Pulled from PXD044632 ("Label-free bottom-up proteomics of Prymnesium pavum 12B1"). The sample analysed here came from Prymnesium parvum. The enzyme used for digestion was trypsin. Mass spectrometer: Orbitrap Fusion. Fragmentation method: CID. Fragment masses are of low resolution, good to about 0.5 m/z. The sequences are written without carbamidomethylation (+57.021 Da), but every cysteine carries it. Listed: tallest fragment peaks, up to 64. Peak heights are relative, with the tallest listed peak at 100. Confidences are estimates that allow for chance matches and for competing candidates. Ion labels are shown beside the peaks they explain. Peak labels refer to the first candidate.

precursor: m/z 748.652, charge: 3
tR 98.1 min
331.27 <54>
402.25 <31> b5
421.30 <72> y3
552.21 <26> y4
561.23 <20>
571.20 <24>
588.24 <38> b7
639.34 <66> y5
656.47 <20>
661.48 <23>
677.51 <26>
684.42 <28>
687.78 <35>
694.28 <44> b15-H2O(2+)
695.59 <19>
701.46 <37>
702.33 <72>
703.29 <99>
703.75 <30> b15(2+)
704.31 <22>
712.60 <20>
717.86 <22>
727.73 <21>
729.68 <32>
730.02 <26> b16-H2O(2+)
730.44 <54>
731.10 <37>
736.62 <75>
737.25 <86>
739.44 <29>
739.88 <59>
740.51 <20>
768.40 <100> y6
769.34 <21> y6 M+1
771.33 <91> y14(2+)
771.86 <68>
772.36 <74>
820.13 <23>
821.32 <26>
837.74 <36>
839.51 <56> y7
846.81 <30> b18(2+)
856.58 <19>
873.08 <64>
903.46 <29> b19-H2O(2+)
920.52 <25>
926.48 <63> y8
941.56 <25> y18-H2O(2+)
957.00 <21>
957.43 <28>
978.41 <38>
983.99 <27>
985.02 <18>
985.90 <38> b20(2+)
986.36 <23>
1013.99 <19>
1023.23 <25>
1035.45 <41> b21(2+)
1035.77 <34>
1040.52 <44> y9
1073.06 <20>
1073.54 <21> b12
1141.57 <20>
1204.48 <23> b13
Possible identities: {"AATTGDADPSDAMNSAESMFVR": 0.99}
Modifications: none | Formula: C90H142N26O37S2 | Cleavages seen: 13 of 21 | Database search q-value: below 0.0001 | Taxon: Prymnesium parvum | Neutral mass: 2242.934 Da